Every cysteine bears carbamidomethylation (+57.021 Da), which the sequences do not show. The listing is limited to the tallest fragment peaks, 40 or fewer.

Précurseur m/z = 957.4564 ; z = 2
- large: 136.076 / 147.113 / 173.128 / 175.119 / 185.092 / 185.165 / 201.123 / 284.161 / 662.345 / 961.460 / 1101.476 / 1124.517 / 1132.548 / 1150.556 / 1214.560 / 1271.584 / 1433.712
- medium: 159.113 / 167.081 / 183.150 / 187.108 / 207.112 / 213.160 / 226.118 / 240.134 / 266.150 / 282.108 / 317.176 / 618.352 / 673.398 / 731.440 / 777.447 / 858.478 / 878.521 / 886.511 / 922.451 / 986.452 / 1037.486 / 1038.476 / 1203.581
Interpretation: SLTDPSVLDTGEEM[Oxidation]YIK
Confidence: 90%
Chemical formula: C82H132N18O32S; Error: +0.4 ppm; Share of listed intensity explained: 36%; Source protein: Putative heat shock protein (A0A3Q0KHG3); Protein positions: 57-73; Measured neutral mass: 1912.898 Da; Residues whose order the peaks leave open: S1-L2, T3-V7, T10-I16
Fragment assignments: 147.113 y1, 986.452 y8, 1101.476 y9, 1214.560 y10, 201.123 b2, 922.451 y8-CH4SO, 1150.556 y10-CH4SO, 1433.712 y13-CH4SO, 284.161 b3-H2O, 173.128 a2, 136.076 imm(Y)

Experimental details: Species: Schistosoma mansoni. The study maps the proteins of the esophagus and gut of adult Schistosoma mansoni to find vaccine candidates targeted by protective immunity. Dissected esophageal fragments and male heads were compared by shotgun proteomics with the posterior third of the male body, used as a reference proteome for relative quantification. Recorded for this sample: material: male head; time: adult, 45 days after mouse infection; sex: male. Peptides were produced with trypsin as the protease.